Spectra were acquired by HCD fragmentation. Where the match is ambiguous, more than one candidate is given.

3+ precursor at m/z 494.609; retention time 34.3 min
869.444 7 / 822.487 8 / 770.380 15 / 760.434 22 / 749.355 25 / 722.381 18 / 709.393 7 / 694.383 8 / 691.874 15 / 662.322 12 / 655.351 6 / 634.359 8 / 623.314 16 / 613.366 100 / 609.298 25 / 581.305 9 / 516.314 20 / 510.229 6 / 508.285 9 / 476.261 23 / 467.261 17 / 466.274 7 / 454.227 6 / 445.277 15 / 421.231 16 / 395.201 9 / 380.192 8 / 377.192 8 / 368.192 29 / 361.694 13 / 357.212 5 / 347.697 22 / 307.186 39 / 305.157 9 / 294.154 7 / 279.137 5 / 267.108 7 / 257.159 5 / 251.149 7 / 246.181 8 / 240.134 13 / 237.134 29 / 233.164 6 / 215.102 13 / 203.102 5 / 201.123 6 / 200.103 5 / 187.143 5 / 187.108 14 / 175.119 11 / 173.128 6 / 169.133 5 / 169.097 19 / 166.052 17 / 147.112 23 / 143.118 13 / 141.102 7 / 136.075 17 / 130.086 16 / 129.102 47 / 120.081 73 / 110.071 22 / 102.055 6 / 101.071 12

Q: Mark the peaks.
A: 147.112 = y1+ +K | 246.181 = y2+ +V | 445.277 = y4+ +AQ | 516.314 = y5+ +A | 613.366 = y6+ +P | 307.186 = y6++ | 760.434 = y7+ +F | 634.359 = y11++ | 691.874 = y12++ +D | 215.102 = b2+ +VD | 609.298 = b5+ +KEH | 722.381 = b6+ +L | 361.694 = b6++ | 869.444 = b7+ +F | 129.102 = y1-H2O+ | 130.086 = y1-NH3+ | 357.212 = y3-NH3+ | 454.227 = b4-H2O+ | 187.108 = a2+ | 581.305 = a5+ | 694.383 = a6+ | 141.102 = internal PA-CO | 169.097 = internal PA | 200.103 = internal AQ | 240.134 = internal PAA | 251.149 = internal HL | 267.108 = internal EH | 368.192 = internal PAAQ | 377.192 = internal KEH-H2O | 380.192 = internal EHL | 395.201 = internal KEH | 467.261 = internal PAAQV | 508.285 = internal KEHL | 510.229 = internal DKEH | 101.071 = imm Q | 102.055 = imm E | 110.071 = imm H | 120.081 = imm F

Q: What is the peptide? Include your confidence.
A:
1) VDKEHLFPAAQVK - almost certain, 99%

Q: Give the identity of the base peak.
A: mz=613.366; ion=y6+; description=the last 6 residues (PAAQVK), charge 1+

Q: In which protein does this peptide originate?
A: Short-chain specific acyl-CoA dehydrogenase, mitochondrial (ACADS, P16219), residues 60 to 72.

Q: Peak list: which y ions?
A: y1, y2, y4, y5, y6, y7, y11 and y12.

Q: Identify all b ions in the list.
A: b2, b5, b6 and b7.